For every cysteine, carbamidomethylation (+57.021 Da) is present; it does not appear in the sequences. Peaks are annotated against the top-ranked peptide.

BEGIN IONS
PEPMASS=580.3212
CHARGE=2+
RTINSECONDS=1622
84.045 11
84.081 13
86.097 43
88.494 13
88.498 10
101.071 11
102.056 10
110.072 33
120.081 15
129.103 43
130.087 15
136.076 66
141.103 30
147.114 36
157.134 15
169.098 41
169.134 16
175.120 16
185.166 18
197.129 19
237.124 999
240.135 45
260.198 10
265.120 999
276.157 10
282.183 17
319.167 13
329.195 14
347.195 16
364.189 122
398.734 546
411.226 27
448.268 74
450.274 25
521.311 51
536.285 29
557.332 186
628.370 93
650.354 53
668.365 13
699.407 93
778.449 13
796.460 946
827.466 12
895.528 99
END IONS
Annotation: 147.114 y1 +K | 276.157 y2 +E | 347.195 y3 +A | 557.332 y5 +PL | 628.370 y6 +A | 699.407 y7 +A | 796.460 y8 +P | 398.734 y8^2+ | 895.528 y9 +V | 448.268 y9^2+ | 265.120 b2 +TY | 364.189 b3 +V | 129.103 y1-H2O | 130.087 y1-NH3 | 778.449 y8-H2O | 237.124 a2 | 141.103 int(PA-CO) | 169.098 int(PA) | 169.134 int(VP-CO) | 197.129 int(VP) | 240.135 int(PAA) | 282.183 int(APL) | 411.226 int(PLAE) | 450.274 int(PAAPL) | 521.311 int(PAAPLA) | 84.045 imm. E-H2O | 84.081 imm. K-NH3 | 86.097 imm. L/I | 102.056 imm. E | 136.076 imm. Y
Putative peptide: TYVPAAPLAEK (very high)
Modified residues: none
Formula: C54H86N12O16
Cleavages seen: 8 of 10
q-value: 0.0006

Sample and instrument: Proteomic stable isotope probing was used to identify active members of mouse cecal microbiota that assimilate carbon from glucose. Cecal microbiota were incubated anaerobically in deoxygenated M9 medium with 100% U-13C glucose, and proteins were analysed by metaproteomics to measure 13C incorporation. Conditions of this sample: organism: mouse cecal microbiota; treatment: 100% U-13C glucose labelling; medium: deoxygenated M9 medium with 0.3 g/L sodium thioglycolate; setting: anaerobic incubation. Enzyme: trypsin. How were the spectra acquired? On Orbitrap Fusion Lumos, using HCD.